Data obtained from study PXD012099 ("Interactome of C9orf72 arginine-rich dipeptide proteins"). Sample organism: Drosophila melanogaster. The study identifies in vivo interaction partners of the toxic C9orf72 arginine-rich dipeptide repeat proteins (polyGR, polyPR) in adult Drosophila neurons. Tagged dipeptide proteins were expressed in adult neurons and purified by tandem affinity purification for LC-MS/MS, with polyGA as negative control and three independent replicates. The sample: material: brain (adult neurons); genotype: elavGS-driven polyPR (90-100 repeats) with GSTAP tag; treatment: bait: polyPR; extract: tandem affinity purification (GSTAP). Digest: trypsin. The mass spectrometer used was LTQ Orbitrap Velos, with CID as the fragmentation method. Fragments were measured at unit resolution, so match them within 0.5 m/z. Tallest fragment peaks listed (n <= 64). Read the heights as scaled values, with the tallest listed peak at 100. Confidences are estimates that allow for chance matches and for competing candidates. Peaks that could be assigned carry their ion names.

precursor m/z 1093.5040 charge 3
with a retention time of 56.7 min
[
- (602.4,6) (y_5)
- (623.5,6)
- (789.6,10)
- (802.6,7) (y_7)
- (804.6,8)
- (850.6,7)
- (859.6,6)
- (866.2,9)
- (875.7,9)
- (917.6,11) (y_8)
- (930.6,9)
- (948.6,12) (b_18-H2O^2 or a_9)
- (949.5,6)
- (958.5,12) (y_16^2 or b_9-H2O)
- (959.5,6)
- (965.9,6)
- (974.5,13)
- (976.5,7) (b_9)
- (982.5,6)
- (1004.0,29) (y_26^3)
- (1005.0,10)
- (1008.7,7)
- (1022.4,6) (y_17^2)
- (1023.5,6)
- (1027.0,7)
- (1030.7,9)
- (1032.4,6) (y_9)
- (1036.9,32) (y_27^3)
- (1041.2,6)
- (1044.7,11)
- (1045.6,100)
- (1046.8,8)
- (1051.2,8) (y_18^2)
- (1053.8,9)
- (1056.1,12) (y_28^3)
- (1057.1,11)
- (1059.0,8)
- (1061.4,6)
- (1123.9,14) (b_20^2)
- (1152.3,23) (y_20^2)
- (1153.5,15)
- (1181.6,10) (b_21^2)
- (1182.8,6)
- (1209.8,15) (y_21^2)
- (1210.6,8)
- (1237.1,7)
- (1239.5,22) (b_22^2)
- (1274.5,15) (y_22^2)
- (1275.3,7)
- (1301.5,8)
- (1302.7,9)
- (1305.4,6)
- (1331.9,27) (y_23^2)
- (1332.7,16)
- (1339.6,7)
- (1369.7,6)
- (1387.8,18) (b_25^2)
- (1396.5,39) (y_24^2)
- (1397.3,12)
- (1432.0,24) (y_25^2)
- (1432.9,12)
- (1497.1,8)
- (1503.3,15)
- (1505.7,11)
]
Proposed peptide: IGVFAEDEDTTGKSYSGRE[Carbamidomethyl]FDDLSPTEQK 50%; or other 50%
Observed mass: 3277.490 Da